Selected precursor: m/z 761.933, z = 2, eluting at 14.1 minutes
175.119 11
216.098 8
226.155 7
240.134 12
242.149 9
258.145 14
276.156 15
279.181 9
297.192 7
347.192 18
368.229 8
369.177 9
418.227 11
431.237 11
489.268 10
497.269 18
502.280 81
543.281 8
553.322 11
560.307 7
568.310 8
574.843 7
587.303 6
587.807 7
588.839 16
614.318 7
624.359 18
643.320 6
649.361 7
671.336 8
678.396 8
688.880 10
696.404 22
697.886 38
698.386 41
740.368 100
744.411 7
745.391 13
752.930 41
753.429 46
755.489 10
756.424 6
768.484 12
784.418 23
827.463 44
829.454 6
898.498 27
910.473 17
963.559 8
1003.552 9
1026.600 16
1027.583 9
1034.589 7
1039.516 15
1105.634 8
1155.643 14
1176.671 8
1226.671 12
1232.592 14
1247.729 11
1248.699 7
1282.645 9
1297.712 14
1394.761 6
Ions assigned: nothing assigned
Call: no peptide assigned
Measured neutral mass: 1521.851 Da

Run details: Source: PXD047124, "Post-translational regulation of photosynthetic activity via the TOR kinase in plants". The sample under study is from Nicotiana benthamiana. Experimental condition: material: leaf. Digestion was done with trypsin. Which instrument and fragmentation? Q Exactive and HCD.